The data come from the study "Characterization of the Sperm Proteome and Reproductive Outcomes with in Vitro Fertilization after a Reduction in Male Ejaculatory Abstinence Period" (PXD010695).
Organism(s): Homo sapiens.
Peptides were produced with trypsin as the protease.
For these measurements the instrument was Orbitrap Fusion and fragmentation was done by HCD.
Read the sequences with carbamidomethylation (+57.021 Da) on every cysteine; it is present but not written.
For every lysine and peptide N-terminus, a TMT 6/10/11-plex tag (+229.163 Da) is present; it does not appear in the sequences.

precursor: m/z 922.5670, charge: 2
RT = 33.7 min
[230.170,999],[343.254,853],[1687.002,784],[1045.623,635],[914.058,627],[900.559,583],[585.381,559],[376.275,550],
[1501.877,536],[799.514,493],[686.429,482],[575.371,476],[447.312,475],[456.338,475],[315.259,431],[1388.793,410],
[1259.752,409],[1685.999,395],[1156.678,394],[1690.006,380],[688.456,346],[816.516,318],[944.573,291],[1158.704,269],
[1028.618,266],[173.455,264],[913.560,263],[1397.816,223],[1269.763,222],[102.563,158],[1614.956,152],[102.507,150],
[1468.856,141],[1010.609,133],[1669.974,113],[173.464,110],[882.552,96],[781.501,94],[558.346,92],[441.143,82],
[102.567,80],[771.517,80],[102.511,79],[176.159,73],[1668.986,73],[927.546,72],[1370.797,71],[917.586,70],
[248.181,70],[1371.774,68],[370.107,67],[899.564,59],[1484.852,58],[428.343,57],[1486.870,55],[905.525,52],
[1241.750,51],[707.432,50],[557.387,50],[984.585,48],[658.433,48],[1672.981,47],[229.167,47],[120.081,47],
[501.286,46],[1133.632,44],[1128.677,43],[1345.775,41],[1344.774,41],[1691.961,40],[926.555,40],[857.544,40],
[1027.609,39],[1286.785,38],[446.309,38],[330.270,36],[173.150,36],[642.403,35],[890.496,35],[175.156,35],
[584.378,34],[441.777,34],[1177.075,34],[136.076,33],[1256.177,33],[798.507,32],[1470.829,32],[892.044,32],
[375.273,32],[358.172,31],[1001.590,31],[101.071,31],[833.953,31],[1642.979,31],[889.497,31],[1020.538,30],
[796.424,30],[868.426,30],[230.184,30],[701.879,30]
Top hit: IIETLTQQLQAK
Probability: 0.99
PTMs: only the fixed ones
Backbone bonds with an ion: 11 of 11
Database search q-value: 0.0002
Protein match: Prefoldin subunit 2 (PFDN2, Q9UHV9)
Protein positions: 100-111
Species: Homo sapiens
Stretches of unproven order: none
Matched peaks:
| m/z | ion |
|---|---|
| 101.071 | imm Q |
| 230.170 | intact tag |
| 315.259 | a1 |
| 343.254 | b1 |
| 358.172 | int TQQ |
| 376.275 | y1 |
| 428.343 | a2 |
| 447.312 | y2 |
| 456.338 | b2 |
| 557.387 | a3 |
| 558.346 | y3-NH3 |
| 575.371 | y3 |
| 585.381 | b3 |
| 658.433 | a4 |
| 686.429 | b4 |
| 688.456 | y4 |
| 771.517 | a5 |
| 781.501 | b5-H2O |
| 799.514 | b5 |
| 816.516 | y5 |
| 882.552 | b6-H2O |
| 900.559 | b6 |
| 913.560 | precursor-H2O^2 |
| 914.058 | precursor-NH3^2 |
| 927.546 | y6-NH3 |
| 944.573 | y6 |
| 1010.609 | b7-H2O |
| 1027.609 | y7-H2O |
| 1028.618 | b7 |
| 1045.623 | y7 |
| 1128.677 | a8 |
| 1156.678 | b8 |
| 1158.704 | y8 |
| 1241.750 | y9-H2O |
| 1259.752 | y9 |
| 1269.763 | b9 |
| 1371.774 | y10-NH3 |
| 1388.793 | y10 |
| 1397.816 | b10 |
| 1468.856 | b11 |
| 1484.852 | y11-NH3 |
| 1501.877 | y11 |